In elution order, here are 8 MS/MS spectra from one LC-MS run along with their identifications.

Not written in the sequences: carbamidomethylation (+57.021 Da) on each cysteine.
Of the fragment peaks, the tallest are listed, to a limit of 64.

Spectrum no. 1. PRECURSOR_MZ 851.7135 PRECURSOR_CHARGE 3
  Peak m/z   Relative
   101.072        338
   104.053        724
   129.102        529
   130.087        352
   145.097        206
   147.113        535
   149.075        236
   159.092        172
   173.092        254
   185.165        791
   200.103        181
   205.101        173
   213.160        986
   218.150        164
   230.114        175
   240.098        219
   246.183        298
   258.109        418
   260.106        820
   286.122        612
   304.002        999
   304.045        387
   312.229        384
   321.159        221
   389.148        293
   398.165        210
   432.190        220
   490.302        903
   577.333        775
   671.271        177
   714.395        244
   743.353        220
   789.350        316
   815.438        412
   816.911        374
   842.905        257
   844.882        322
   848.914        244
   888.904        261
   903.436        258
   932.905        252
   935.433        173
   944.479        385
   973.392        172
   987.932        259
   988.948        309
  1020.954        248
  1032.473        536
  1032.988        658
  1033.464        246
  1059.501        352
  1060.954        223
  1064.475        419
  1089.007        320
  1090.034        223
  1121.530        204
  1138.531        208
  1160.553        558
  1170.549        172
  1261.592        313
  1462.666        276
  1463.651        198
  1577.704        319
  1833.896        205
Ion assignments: 101.072 -> immonium Q, 104.053 -> immonium M, 129.102 -> y1-H2O+, 130.087 -> y1-NH3+, 145.097 -> a2+, 147.113 -> y1+, 173.092 -> b2+, 200.103 -> int(AQ), 230.114 -> int(QE-CO), 240.098 -> int(QE-H2O), 246.183 -> y2+, 258.109 -> int(QE), 260.106 -> int(MQ), 286.122 -> b3-H2O+, 389.148 -> int(MQE), 432.190 -> b4+, 490.302 -> y4+, 577.333 -> y5+, 671.271 -> b6-H2O+, 714.395 -> y6+, 789.350 -> y14++, 815.438 -> y7+, 844.882 -> y15-NH3++, 888.904 -> y16++, 944.479 -> y8+, 987.932 -> y18-NH3++, 1059.501 -> y9+, 1060.954 -> y19++, 1160.553 -> y10+, 1261.592 -> y11+, 1462.666 -> y13+, 1577.704 -> y14+
Sequence: ATMQEQSAQDSNTTDETHSPFVK picked at isotope +1
Match confidence: confident
Calculated mass: 2551.1133 Da; Cleavages seen: 15 of 22; Organism: Helicobacter cinaedi; Precursor neutral mass: 2552.119 Da (M+1 peak)

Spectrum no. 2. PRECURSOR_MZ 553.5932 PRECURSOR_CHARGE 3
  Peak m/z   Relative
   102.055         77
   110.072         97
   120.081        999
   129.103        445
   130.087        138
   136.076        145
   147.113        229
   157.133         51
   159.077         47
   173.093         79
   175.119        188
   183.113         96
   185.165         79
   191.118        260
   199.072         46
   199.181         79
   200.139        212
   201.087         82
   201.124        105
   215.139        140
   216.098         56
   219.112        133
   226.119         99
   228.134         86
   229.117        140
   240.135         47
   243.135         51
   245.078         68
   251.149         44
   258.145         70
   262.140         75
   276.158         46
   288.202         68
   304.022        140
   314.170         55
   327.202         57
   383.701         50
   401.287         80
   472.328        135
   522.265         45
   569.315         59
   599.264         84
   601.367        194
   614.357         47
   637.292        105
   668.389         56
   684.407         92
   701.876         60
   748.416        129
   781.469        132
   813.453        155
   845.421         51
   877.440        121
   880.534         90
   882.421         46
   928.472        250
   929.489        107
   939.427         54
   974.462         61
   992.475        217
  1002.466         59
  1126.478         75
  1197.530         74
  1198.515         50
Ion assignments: 102.055 -> immonium E, 120.081 -> immonium F, 129.103 -> y1-H2O+, 130.087 -> y1-NH3+, 147.113 -> y1+, 191.118 -> a2+, 219.112 -> b2+, 262.140 -> y2+, 314.170 -> int(AEL), 599.264 -> y10++, 882.421 -> y7+, 1126.478 -> y9+, 1197.530 -> y10+
Sequence: FAELADEDKETFDK picked at isotope +1
Match confidence: probable
Calculated mass: 1656.7519 Da; Cleavages seen: 6 of 13; Organism: Helicobacter cinaedi; Precursor neutral mass: 1657.758 Da (M+1 peak)

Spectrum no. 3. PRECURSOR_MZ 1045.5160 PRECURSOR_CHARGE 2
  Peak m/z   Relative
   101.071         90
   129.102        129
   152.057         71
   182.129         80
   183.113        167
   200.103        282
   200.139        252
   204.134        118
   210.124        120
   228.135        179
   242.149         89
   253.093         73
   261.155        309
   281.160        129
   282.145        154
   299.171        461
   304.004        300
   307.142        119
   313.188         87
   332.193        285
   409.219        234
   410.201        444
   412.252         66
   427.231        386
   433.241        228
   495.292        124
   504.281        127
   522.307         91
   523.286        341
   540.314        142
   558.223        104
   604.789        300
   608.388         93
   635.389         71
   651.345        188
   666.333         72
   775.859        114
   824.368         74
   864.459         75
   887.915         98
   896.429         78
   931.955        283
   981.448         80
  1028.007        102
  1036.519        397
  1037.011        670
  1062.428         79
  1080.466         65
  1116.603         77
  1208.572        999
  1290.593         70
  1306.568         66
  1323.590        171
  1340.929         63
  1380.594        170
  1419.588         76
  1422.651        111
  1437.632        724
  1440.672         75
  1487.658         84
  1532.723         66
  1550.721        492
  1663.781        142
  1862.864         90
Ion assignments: 101.071 -> a1+, 129.102 -> y1-H2O+, 200.103 -> int(AQ), 200.139 -> a2+, 204.134 -> y2+, 210.124 -> b2-H2O+, 228.135 -> b2+, 242.149 -> int(QI), 261.155 -> y3+, 281.160 -> b3-H2O+, 282.145 -> b3-NH3+, 299.171 -> b3+, 313.188 -> int(AQI), 332.193 -> y4+, 409.219 -> b4-H2O+, 410.201 -> b4-NH3+, 412.252 -> int(VAQI), 427.231 -> b4+, 433.241 -> y5+, 504.281 -> y6+, 522.307 -> b5-H2O+, 523.286 -> b5-NH3+, 540.314 -> b5+, 604.789 -> y13++, 635.389 -> b6-H2O+, 651.345 -> y7+, 775.859 -> y17++, 864.459 -> b9-H2O+, 887.915 -> y19-NH3++, 896.429 -> y19++, 931.955 -> y20++, 1036.519 -> p-H2O++, 1037.011 -> p-NH3++, 1208.572 -> y13+, 1306.568 -> y14-NH3+, 1323.590 -> y14+, 1422.651 -> b15-NH3+, 1437.632 -> y16+, 1532.723 -> y17-H2O+, 1550.721 -> y17+
Sequence: QVAQILGGN(deam)GGGRDDFATAGGK
Match confidence: confident
Calculated mass: 2089.0188 Da; Mass error: -0.7 ppm; Cleavages seen: 13 of 21; Organism: Helicobacter cinaedi; Precursor neutral mass: 2089.017 Da

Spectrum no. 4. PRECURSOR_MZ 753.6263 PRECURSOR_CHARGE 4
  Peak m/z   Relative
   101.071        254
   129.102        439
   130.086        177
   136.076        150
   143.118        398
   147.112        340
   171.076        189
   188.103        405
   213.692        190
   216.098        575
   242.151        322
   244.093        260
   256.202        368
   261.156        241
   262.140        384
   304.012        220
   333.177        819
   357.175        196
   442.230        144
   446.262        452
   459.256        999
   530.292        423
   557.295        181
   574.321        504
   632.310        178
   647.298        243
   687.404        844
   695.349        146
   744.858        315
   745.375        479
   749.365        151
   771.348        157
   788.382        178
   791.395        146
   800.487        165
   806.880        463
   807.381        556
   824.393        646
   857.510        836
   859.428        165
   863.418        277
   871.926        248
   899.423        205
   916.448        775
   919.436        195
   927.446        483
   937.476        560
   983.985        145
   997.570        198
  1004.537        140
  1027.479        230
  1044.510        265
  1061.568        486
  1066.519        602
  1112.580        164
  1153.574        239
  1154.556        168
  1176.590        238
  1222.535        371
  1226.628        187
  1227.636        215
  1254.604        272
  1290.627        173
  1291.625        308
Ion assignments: 101.071 -> immonium Q, 129.102 -> y1-H2O+, 130.086 -> y1-NH3+, 136.076 -> immonium Y, 147.112 -> y1+, 188.103 -> int(SQ-CO), 216.098 -> int(SQ), 242.151 -> int(LQ), 261.156 -> y2+, 357.175 -> int(DLQ), 442.230 -> y4-NH3+, 459.256 -> y4+, 530.292 -> y5+, 695.349 -> b5+, 745.375 -> y7+, 749.365 -> b12++, 806.880 -> b13++, 807.381 -> b13++ 13C, 824.393 -> b6+, 859.428 -> y8+, 863.418 -> b14++, 899.423 -> y9-NH3+, 916.448 -> y9+, 927.446 -> b15++, 937.476 -> b7+, 983.985 -> b16++, 1027.479 -> y10-NH3+, 1044.510 -> y10+, 1066.519 -> b8+, 1254.604 -> b10+
Sequence: VYRFEEIESTKDDLQIQGNSQAPTNK picked at isotope +1
Match confidence: confident
Calculated mass: 3009.4680 Da; Cleavages seen: 17 of 25; Organism: Helicobacter cinaedi; Precursor neutral mass: 3010.476 Da (M+1 peak)

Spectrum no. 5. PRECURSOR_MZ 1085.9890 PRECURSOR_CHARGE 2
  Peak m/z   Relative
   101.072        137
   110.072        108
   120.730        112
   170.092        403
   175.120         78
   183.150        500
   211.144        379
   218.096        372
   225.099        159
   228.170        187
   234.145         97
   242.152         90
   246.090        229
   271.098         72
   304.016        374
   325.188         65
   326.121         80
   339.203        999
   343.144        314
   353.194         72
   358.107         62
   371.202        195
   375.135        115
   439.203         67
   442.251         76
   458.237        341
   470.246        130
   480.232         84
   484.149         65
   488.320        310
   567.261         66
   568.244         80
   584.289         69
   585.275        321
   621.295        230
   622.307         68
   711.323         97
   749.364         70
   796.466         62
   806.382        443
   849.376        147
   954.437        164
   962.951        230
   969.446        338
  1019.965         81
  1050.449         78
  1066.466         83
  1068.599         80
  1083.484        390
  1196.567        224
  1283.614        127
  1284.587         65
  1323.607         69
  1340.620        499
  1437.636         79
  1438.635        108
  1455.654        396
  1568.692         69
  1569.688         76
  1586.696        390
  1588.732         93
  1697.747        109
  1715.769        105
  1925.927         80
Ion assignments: 101.072 -> immonium Q, 110.072 -> immonium H, 183.150 -> int(PL-CO), 211.144 -> int(PL), 218.096 -> a2+, 225.099 -> int(SH), 234.145 -> y2+, 242.152 -> int(LQ), 246.090 -> b2+, 326.121 -> b3-NH3+, 339.203 -> int(PLQ), 343.144 -> b3+, 353.194 -> y3-H2O+, 371.202 -> y3+, 375.135 -> int(QMD), 439.203 -> b4-NH3+, 458.237 -> y4+, 470.246 -> int(MPLQ), 567.261 -> b5-NH3+, 584.289 -> b5+, 585.275 -> int(PLQMD), 621.295 -> y5+, 749.364 -> y6+, 806.382 -> y7+, 849.376 -> y15-NH3++, 954.437 -> y17-NH3++, 962.951 -> y17++, 969.446 -> y8+, 1019.965 -> y18-NH3++, 1066.466 -> y9-NH3+, 1083.484 -> y9+, 1196.567 -> y10+, 1283.614 -> y11+, 1323.607 -> y12-NH3+, 1340.620 -> y12+, 1437.636 -> y13-H2O+, 1438.635 -> y13-NH3+, 1455.654 -> y13+, 1568.692 -> y14-H2O+, 1569.688 -> y14-NH3+, 1586.696 -> y14+, 1697.747 -> y15-NH3+
Sequence: NMPLQMDGSLNYGQYSHSK picked at isotope +1
Match confidence: confident
Calculated mass: 2168.9619 Da; Cleavages seen: 15 of 18; Precursor neutral mass: 2169.963 Da (M+1 peak)

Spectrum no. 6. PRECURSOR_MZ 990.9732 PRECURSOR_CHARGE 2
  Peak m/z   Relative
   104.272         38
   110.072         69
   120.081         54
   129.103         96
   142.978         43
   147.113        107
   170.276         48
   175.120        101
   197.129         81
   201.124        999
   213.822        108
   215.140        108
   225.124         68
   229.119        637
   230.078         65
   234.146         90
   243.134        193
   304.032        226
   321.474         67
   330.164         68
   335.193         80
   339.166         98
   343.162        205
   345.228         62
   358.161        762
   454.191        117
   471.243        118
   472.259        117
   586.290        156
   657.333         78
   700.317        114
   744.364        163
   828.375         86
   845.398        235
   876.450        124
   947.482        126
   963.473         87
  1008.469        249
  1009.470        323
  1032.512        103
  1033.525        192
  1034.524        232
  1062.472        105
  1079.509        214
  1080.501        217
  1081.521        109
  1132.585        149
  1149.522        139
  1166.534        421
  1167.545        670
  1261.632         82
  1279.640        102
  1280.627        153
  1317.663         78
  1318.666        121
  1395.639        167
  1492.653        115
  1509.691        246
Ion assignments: 110.072 -> immonium H, 129.103 -> y1-H2O+, 147.113 -> y1+, 201.124 -> a2+, 215.140 -> int(IE-CO), 225.124 -> int(IE-H2O), 229.119 -> b2+, 230.078 -> int(ND), 234.146 -> y2+, 243.134 -> int(IE), 330.164 -> a3+, 335.193 -> y3+, 343.162 -> int(LND), 358.161 -> b3+, 471.243 -> b4+, 472.259 -> y4+, 586.290 -> y5+, 657.333 -> y6+, 700.317 -> b6+, 744.364 -> y7+, 828.375 -> y8-NH3+, 845.398 -> y8+, 1008.469 -> y9+, 1009.470 -> y9+ 13C, 1062.472 -> y10-NH3+, 1079.509 -> y10+, 1149.522 -> y11-NH3+, 1166.534 -> y11+, 1167.545 -> y11+ 13C, 1261.632 -> y12-H2O+, 1279.640 -> y12+
Sequence: DIELNDLSAYTSANHTSK picked at isotope +2
Match confidence: confident
Calculated mass: 1977.9280 Da; Cleavages seen: 15 of 17; Precursor neutral mass: 1979.932 Da (M+2 peak)

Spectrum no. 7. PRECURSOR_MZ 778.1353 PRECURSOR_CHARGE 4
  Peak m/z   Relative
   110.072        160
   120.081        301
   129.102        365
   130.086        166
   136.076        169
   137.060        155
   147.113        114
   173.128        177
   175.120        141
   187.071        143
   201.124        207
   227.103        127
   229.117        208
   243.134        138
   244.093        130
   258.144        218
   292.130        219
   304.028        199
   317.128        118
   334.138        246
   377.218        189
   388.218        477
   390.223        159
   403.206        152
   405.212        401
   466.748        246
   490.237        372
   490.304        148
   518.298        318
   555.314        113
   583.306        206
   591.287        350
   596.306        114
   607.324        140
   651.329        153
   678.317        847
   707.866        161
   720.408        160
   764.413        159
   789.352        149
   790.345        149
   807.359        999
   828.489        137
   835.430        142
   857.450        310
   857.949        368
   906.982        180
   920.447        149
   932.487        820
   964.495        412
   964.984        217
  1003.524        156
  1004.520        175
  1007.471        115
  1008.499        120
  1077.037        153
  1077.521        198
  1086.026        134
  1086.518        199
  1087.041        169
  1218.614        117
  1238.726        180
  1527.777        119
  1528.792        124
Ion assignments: 110.072 -> immonium H, 120.081 -> immonium F, 136.076 -> immonium Y, 173.128 -> int(SI-CO), 175.120 -> y1+, 187.071 -> b2+, 201.124 -> int(SI), 229.117 -> int(EV), 243.134 -> int(IE), 334.138 -> b3+, 403.206 -> y3+, 490.237 -> y4+, 591.287 -> y5+, 651.329 -> b11++, 678.317 -> y6+, 707.866 -> b12++, 764.413 -> b13++, 789.352 -> y7-H2O+, 807.359 -> y7+, 857.450 -> b15++, 857.949 -> b15++ 13C, 906.982 -> b16++, 920.447 -> y8+, 964.495 -> b17++, 1007.471 -> y9+, 1086.026 -> b20-H2O++, 1086.518 -> b20-NH3++
Sequence: GEFIESKPIYHLIGEVDSSSIESTSNNR picked at isotope +1
Match confidence: confident
Calculated mass: 3107.5047 Da; Cleavages seen: 16 of 27; Precursor neutral mass: 3108.512 Da (M+1 peak)

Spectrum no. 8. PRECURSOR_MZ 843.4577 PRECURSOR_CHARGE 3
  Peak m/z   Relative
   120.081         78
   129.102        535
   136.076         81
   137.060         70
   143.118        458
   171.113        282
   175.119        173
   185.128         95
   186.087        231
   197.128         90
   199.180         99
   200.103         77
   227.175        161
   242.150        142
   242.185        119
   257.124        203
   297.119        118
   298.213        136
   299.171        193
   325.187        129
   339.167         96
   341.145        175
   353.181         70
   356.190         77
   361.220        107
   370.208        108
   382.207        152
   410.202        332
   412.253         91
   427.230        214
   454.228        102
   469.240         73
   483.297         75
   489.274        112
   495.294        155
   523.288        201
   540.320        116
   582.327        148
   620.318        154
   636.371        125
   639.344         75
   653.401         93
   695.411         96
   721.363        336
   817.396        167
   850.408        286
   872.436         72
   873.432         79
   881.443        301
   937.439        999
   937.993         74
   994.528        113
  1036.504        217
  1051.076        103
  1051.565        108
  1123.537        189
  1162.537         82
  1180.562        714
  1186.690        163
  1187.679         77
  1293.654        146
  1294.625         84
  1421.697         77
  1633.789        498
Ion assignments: 143.118 -> a2+, 171.113 -> b2+, 175.119 -> y1+, 185.128 -> int(IA), 186.087 -> int(AN), 199.180 -> int(IL-CO), 227.175 -> int(IL), 242.150 -> b3+, 242.185 -> int(IK), 257.124 -> int(ANA), 298.213 -> int(AIL), 299.171 -> int(IAN), 339.167 -> b4-NH3+, 341.145 -> int(PN(deam)Q), 356.190 -> b4+, 361.220 -> y3+, 370.208 -> int(IANA), 410.202 -> b5-NH3+, 412.253 -> int(NAIL), 427.230 -> b5+, 454.228 -> int(PN(deam)QI), 469.240 -> int(KPN(deam)Q), 489.274 -> y4+, 523.288 -> b6-NH3+, 540.320 -> b6+, 620.318 -> y5+, 636.371 -> b7-NH3+, 653.401 -> b7+, 721.363 -> y6+, 817.396 -> y15++, 850.408 -> y7+, 872.436 -> y16-H2O++, 881.443 -> y16++, 937.439 -> y8+, 937.993 -> y17++, 994.528 -> y18++, 1036.504 -> y9+, 1051.076 -> y19++, 1123.537 -> y10+, 1162.537 -> y11-H2O+, 1180.562 -> y11+, 1293.654 -> y12+, 1421.697 -> y13+, 1633.789 -> y15+
Sequence: GIANAILIKPN(deam)QIGSVSETMQSVR picked at isotope +1
Match confidence: probable
Also possible: GIANAILIKPNQ(deam)IGSVSETMQSVR picked at isotope +1 - unlikely
Calculated mass: 2526.3476 Da; Cleavages seen: 20 of 23; Organism: Helicobacter cinaedi; Precursor neutral mass: 2527.351 Da (M+1 peak)

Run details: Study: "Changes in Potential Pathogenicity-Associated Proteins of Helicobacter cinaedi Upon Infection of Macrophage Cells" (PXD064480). The specimen is from Helicobacter cinaedi CCUG 18818 = ATCC BAA-847. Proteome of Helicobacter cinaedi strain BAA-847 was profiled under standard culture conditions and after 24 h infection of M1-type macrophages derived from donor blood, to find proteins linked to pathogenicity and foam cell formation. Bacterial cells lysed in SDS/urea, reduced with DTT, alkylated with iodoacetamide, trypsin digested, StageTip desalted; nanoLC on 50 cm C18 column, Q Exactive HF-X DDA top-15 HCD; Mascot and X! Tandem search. Conditions of this sample: strain: ATCC BAA-847. The proteins were cleaved with trypsin.